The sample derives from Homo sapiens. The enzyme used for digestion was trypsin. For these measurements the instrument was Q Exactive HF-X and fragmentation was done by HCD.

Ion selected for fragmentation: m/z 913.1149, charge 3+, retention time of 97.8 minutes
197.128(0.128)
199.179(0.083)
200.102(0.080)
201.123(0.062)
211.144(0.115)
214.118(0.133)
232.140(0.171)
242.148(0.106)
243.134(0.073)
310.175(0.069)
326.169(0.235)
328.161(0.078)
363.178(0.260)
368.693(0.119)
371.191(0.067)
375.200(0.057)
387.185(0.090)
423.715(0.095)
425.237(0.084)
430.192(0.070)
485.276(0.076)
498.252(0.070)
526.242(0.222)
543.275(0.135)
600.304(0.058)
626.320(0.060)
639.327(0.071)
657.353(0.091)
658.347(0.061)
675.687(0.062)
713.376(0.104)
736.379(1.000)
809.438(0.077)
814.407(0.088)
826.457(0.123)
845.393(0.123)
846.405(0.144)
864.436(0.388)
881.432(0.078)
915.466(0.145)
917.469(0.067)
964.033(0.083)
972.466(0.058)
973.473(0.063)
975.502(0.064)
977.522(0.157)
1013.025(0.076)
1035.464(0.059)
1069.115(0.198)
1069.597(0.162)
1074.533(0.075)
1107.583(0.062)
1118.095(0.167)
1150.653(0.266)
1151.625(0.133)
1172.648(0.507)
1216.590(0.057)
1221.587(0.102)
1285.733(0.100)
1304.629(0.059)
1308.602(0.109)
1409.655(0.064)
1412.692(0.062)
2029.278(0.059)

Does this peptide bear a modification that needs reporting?
No, none to report.

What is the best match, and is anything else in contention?
NVTGLDLLSSVDGGTSDEIQPLYMGR
P(correct): 99%

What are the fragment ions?
201.123: int VT
211.144: int PL
214.118: b2
232.140: y2
242.148: int IQ
243.134: int EI
363.178: y3
368.693: y6++
371.191: int EIQ
387.185: int TGLD
485.276: b5
526.242: y4
600.304: b6
639.327: y5
713.376: b7
736.379: y6
809.438: b8-NH3
826.457: b8
864.436: y7
977.522: y8
1221.587: y10
1409.655: y12
1412.692: b15-NH3

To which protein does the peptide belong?
Zinc finger FYVE domain-containing protein 16 (ZFYVE16, Q7Z3T8), residues 96 to 121.